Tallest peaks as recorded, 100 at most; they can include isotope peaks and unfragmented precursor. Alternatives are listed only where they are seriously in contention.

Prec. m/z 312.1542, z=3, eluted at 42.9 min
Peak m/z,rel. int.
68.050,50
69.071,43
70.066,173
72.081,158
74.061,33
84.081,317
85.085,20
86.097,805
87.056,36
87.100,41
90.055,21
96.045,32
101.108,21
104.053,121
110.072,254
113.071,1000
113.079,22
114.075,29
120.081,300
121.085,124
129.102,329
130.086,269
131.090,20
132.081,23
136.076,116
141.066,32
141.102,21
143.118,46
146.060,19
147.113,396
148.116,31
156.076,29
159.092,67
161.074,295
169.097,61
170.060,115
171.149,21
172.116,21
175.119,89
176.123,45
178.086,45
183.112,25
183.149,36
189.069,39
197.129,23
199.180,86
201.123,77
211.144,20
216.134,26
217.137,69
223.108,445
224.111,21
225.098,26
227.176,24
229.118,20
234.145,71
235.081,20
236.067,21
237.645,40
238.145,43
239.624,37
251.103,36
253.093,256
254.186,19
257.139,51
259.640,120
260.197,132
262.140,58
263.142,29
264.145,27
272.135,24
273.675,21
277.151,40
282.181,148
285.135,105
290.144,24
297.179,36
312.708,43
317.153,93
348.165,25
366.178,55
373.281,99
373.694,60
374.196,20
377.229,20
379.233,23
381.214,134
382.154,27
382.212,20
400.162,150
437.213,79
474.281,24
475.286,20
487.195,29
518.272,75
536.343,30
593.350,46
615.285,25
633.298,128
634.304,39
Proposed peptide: GMIDHFSK (high)
Modified residues: none
Chemical formula: C41H63N11O12S
Calculated monoisotopic mass: 933.4378 Da
Error: +3.1 ppm
Explained intensity: 47%
Cleavages seen: 6 of 7
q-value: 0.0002
Protein match: Peroxisomal catalase 1 (ctl-2, Q27487)
Peak annotations:
mz,ion
74.061,y1++
84.081,imm(K-NH3)
85.085,imm(K-NH3) M+1
86.097,imm(L/I)
87.100,imm(L/I) M+1
101.108,imm(K)
104.053,imm(M)
110.072,imm(H)
120.081,imm(F)
129.102,y1-H2O
130.086,y1-NH3
131.090,y1-NH3 M+1
147.113,y1
148.116,y1 M+1
161.074,a2
189.069,b2
216.134,y2-H2O
234.145,y2
259.640,y4++
317.153,y5++
366.178,internal IDH
373.694,y6++
374.196,y6++ M+1
381.214,y3
400.162,internal DHF
487.195,internal DHFS
518.272,y4
615.285,y5-H2O
633.298,y5
634.304,y5 M+1

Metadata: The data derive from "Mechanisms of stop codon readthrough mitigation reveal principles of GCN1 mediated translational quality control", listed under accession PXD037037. Organisms in this study: Caenorhabditis elegans and Homo sapiens. The sample was digested using trypsin. MS instrument: Q Exactive HF | fragmentation: HCD.